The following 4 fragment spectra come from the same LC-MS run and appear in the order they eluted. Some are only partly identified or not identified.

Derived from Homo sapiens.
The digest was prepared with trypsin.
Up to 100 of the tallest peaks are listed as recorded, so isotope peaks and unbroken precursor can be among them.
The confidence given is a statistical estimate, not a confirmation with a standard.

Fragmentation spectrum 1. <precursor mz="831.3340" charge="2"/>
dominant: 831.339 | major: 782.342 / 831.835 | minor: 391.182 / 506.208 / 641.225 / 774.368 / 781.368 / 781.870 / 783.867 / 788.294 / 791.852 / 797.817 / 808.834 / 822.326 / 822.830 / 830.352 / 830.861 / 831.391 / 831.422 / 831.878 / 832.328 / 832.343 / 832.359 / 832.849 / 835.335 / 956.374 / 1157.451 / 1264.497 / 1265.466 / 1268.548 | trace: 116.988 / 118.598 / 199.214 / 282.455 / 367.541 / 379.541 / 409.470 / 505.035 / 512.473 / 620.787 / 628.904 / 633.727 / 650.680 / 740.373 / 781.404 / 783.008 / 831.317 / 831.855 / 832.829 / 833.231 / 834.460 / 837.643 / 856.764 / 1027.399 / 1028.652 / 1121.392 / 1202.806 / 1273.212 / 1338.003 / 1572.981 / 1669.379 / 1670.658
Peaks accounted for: 391.182 (y3), 506.208 (y4), 641.225 (b5), 1027.399 (b8), 782.342 (prec-H3PO4 2+), 822.326 (prec-H2O 2+), 822.830 (prec-H2O 2+ isotope)
Best match: APQTY(+79.97)EKEEDEDK
Confidence: 85%
Calculated mass: 1660.6505 Da | Measured neutral mass: 1660.653 Da | Residues whose order the peaks leave open: A1-Y5, E6-E8, E11-K13

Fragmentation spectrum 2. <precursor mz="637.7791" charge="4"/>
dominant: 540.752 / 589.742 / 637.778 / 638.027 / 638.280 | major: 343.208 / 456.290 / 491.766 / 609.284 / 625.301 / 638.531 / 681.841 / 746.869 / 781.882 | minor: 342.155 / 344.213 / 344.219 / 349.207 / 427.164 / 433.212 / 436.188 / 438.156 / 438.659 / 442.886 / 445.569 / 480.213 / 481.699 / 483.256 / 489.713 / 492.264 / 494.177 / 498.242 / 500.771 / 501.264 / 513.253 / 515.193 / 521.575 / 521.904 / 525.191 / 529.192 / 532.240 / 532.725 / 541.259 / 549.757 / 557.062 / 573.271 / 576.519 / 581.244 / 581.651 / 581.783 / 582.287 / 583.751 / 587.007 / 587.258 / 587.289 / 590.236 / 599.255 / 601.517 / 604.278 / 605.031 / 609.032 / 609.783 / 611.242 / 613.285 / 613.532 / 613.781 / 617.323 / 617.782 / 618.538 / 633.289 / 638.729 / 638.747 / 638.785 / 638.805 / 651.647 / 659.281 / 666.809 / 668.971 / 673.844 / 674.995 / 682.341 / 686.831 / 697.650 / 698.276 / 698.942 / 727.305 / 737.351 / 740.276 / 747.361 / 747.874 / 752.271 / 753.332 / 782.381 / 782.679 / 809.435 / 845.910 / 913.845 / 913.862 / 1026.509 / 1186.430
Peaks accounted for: 343.208 (y3), 456.290 (y4), 809.435 (y7), 513.253 (y9 2+), 581.783 (y10 2+), 625.301 (y11 2+), 681.841 (y12 2+), 781.882 (y14 2+), 845.910 (y15 2+), 651.647 (y17 3+), 342.155 (b3), 529.192 (b9 2+), 1186.430 (b10), 913.862 (b16 2+), 698.276 (b18 3+), 573.271 (y10-NH3 2+), 737.351 (y13-H2O 2+), 613.285 (prec-H3PO4 4+), 637.778 (prec 4+), 344.213 (y3 isotope), 582.287 (y10 2+ isotope), 613.532 (prec-H3PO4 4+ isotope), 613.781 (prec-H3PO4 4+ 2nd isotope), 638.027 (prec 4+ isotope), 638.280 (prec 4+ 2nd isotope), 638.531 (prec 4+ 3rd isotope), 682.341 (y12 2+ isotope), 782.381 (y14 2+ isotope)
Best match: FGHS(+79.97)SFDQAEISHSESEHLPAR
Confidence: 50%
Other candidates: FGHSS(+79.97)FDQAEISHSESEHLPAR - 50%
Measured neutral mass: 2547.087 Da

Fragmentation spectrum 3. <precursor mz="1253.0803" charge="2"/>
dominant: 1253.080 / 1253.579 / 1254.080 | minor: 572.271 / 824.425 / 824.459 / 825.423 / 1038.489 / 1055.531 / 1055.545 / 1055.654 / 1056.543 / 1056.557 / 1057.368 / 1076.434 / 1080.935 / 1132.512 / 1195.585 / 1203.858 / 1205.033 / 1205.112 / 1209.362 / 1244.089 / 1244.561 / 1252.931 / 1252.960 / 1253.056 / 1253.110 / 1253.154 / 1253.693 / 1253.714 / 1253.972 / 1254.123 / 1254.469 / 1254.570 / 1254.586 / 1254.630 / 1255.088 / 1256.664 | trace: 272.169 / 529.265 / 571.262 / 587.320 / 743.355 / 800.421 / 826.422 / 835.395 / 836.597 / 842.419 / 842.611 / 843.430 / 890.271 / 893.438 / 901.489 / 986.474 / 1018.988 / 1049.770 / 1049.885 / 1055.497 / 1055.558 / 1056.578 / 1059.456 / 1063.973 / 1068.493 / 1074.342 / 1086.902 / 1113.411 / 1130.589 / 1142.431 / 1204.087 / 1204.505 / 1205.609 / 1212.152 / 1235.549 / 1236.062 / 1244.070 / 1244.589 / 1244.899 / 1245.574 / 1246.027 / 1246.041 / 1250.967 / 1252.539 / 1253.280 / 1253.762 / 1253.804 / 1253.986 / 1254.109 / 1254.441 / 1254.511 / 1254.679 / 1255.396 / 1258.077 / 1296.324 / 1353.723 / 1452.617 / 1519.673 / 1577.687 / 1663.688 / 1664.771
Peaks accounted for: 272.169 (y2), 587.320 (y5), 800.421 (y7), 1055.545 (y10), 1519.673 (y14), 571.262 (b5), 743.355 (b7), 842.419 (b8), 986.474 (b10), 1018.988 (y21-H3PO4 2+), 1059.456 (y21-NH3 2+), 824.425 (b8-H2O), 1055.497 (b11-H3PO4), 1204.087 (prec-H3PO4 2+), 1244.070 (prec-H2O 2+), 1244.561 (prec-NH3 2+), 1253.080 (prec 2+), 825.423 (b8-H2O isotope), 826.422 (b8-H2O 2nd isotope), 1056.543 (y10 isotope)
Best match: ELQAEATVSGS(+79.97)PEAPGTNVVSEPR
Confidence: 75%
Other candidates: ELQAEATVS(+79.97)GSPEAPGTNVVSEPR - 10%
Measured neutral mass: 2504.146 Da

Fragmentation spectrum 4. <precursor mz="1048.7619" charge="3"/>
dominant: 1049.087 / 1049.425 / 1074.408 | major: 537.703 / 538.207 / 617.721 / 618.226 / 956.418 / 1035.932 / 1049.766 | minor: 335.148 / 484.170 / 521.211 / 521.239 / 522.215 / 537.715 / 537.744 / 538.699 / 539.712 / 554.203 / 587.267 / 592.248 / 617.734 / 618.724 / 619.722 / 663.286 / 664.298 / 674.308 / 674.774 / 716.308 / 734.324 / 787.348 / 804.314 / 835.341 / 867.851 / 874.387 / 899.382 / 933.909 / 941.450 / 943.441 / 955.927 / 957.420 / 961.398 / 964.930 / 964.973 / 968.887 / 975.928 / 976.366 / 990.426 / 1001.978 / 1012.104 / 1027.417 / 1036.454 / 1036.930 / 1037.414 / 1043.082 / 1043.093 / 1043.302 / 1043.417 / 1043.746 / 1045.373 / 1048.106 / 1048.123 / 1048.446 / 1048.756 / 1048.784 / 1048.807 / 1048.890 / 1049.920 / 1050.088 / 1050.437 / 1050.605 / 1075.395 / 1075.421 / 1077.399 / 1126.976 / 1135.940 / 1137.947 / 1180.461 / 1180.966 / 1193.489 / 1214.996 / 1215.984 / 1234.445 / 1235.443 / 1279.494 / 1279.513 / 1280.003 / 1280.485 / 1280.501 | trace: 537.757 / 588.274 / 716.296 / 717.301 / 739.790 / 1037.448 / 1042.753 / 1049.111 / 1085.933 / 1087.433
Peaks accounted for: 335.148 (y2), 521.211 (y4), 592.248 (y5), 663.286 (y6), 734.324 (y7), 1074.408 (y9), 537.703 (y9 2+), 1234.445 (y10), 617.721 (y10 2+), 1135.940 (y19 2+), 1214.996 (y21 2+), 1279.494 (y22 2+), 587.267 (b6), 716.308 (b7), 787.348 (b8), 874.387 (b9), 961.398 (b10), 717.301 (y7-NH3), 1193.489 (b12-H2O), 1042.753 (prec-H2O 3+), 1048.756 (prec 3+), 554.203 (int. PY(+79.97)AAA), 522.215 (y4 isotope), 618.226 (y10 2+ isotope), 618.724 (y10 2+ 2nd isotope), 1043.082 (prec-H2O 3+ isotope), 1043.093 (prec-H2O 3+ isotope), 1043.417 (prec-H2O 3+ 2nd isotope), 1043.746 (prec-H2O 3+ 3rd isotope), 1235.443 (y10 isotope), 1280.003 (y22 2+ isotope), 1280.501 (y22 2+ 2nd isotope)
Best match: SGLDDVEASSSYSNEQQLC(+57.02)PY(+79.97)AAAGEC(+57.02)R
Confidence: 90%
Calculated mass: 3143.2485 Da | Measured neutral mass: 3143.264 Da | Residues whose order the peaks leave open: S1-V6, S11-L18, P20-Y21, G25-E26, C27-R28